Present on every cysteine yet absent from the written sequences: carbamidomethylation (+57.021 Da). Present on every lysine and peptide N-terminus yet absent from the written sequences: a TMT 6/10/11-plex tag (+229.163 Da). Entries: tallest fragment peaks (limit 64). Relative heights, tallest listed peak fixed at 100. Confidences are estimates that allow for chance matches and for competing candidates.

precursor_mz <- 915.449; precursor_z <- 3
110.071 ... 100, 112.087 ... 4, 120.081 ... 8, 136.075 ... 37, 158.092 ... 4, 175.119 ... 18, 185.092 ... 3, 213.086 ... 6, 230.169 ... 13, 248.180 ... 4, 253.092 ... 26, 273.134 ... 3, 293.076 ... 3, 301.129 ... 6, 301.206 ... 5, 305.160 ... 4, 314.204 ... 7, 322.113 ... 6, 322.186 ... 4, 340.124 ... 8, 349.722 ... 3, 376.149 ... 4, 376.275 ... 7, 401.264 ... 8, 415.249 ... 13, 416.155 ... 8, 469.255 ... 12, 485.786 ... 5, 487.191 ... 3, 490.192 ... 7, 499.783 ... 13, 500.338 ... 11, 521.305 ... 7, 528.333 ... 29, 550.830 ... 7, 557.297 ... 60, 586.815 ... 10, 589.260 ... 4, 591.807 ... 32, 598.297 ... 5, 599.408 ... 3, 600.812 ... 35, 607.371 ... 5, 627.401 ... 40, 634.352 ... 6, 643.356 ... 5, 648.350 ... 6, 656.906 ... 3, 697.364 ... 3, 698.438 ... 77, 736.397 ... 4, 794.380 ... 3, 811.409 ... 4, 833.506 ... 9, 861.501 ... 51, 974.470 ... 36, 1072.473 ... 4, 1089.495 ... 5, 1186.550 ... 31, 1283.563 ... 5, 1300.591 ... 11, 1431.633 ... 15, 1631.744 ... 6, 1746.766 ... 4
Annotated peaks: 110.071 imm H; 112.087 imm R-NH3; 120.081 imm F; 136.075 imm Y; 158.092 y1-NH3; 175.119 y1; 185.092 internal PD-CO; 213.086 internal PD; 230.169 whole tag; 253.092 internal HD; 273.134 internal YH-CO; 301.129 internal YH; 301.206 b1; 305.160 y2-NH3; 322.113 internal HDS-H2O; 322.186 y2; 340.124 internal HDS; 376.149 internal PDY; 415.249 b2; 416.155 internal YHD; 469.255 y3; 487.191 internal AYHD; 490.192 internal NPDY; 499.783 b7 2+; 500.338 a3; 528.333 b3; 557.297 b8 2+; 589.260 internal PDYNV; 591.807 b9-H2O 2+; 598.297 y4; 599.408 a4; 600.812 b9 2+; 627.401 b4; 648.350 b10-H2O 2+; 697.364 y5; 698.438 b5; 794.380 y6-NH3; 811.409 y6; 833.506 a6; 861.501 b6; 974.470 y7; 1072.473 y8-NH3; 1089.495 y8; 1186.550 y9; 1283.563 y10-NH3; 1300.591 y10; 1431.633 y11; 1631.744 y13; 1746.766 y14
First choice: ANIVAYHDSIMNPDYNVEFFR - 0.99
PTMs: only the fixed ones
Calculated monoisotopic mass: 2743.3267 Da
Share of listed intensity explained: 91%
Bonds covered: 20 of 20
Organism: Homo sapiens
Neutral mass: 2743.325 Da

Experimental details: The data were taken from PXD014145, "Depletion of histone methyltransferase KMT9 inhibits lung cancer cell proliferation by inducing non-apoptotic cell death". The origin of the sample is Homo sapiens. Experimental condition: strain: A549; material: cells; time: 3 days after transfection; medium: DMEM with 10% fetal calf serum; mixed conditions: siControl and siKMT9alpha knock-down, 4 replicates each. The proteins were cleaved with trypsin. Acquired on Q Exactive with HCD.